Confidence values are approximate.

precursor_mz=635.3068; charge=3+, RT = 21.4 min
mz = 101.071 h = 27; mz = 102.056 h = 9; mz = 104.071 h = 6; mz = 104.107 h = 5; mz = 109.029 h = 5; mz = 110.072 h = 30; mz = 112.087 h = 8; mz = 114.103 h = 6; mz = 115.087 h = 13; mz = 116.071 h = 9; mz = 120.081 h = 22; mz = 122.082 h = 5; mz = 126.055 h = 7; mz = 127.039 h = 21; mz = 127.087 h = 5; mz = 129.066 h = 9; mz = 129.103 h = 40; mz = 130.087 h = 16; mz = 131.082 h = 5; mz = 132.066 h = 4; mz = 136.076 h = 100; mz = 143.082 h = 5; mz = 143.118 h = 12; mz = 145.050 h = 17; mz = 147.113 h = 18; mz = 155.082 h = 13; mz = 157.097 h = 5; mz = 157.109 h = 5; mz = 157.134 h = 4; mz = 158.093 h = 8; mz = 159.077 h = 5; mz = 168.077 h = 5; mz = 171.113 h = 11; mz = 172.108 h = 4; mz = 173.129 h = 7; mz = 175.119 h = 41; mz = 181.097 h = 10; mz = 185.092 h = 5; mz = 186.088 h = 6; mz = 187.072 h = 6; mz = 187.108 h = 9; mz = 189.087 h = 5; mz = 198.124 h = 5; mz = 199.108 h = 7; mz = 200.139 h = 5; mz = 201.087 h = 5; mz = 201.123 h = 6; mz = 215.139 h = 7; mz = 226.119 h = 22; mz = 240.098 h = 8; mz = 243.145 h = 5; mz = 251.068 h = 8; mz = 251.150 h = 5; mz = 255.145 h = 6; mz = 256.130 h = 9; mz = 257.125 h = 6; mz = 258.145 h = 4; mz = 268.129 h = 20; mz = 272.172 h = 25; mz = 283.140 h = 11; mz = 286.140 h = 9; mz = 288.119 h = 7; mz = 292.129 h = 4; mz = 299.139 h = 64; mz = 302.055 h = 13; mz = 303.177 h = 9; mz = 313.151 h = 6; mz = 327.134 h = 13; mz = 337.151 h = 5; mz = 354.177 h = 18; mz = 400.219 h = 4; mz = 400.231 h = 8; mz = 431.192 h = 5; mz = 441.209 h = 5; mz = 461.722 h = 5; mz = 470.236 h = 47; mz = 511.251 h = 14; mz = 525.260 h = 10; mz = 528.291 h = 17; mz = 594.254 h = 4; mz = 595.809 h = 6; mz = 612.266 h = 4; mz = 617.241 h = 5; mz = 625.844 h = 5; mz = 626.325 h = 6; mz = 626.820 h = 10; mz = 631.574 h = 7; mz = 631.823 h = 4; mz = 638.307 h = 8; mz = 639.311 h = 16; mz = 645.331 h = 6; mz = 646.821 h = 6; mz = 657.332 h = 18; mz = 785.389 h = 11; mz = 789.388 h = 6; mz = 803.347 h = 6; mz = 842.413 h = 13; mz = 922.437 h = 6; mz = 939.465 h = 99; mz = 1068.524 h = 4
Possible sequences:
  YYPTSPQQPGQEQQPR | near certain, 99%
PTMs: none; Calculated monoisotopic mass: 1902.8860 Da; Precursor mass error: +6.6 ppm; Share of listed intensity explained: 62%; Bond coverage: 10 of 15; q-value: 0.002; Residues whose order the peaks leave open: P3-S5, P6-Q8
Identified fragments:
  101.071 imm(Q)
  102.056 imm(E)
  112.087 imm(R-NH3)
  127.087 int. PG-CO
  136.076 imm(Y)
  155.082 int. PG
  157.097 int. SP-CO
  157.109 y1-H2O
  158.093 y1-NH3
  171.113 int. PT-CO
  175.119 y1
  181.097 int. PT-H2O
  185.092 int. SP
  186.088 int. GQ
  189.087 int. TS
  198.124 int. PQ-CO
  199.108 int. PT
  226.119 int. PQ
  255.145 y2-NH3
  257.125 int. QQ
  268.129 int. PTS-H2O
  272.172 y2
  283.140 int. QPG
  286.140 int. PTS
  299.139 a2
  313.151 int. SPQ
  327.134 b2
  354.177 int. PQQ
  400.231 y3
  441.209 int. SPQQ
  461.722 y8-NH3 2+
  470.236 y8 2+
  511.251 int. PTSPQ
  525.260 y9-H2O 2+
  528.291 y4
  594.254 b5-H2O
  612.266 b5
  638.307 y11-NH3 2+
  639.311 int. PTSPQQ
  646.821 y11 2+
  657.332 y5
  785.389 y6
  789.388 y14 2+
  842.413 y7
  922.437 y8-NH3
  939.465 y8

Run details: Palaeoproteomic analysis of the ground layer of canvas paintings from the Danish Golden Age, to identify the protein-based materials used. Samples from ten paintings were digested and measured by LC-MS/MS alongside laboratory blanks, and the data were also processed with a metabolomics workflow. Experimental condition: material: painting ground layer (canvas). Proteins were digested with trypsin. Acquisition details: instrument Q Exactive HF, fragmentation HCD.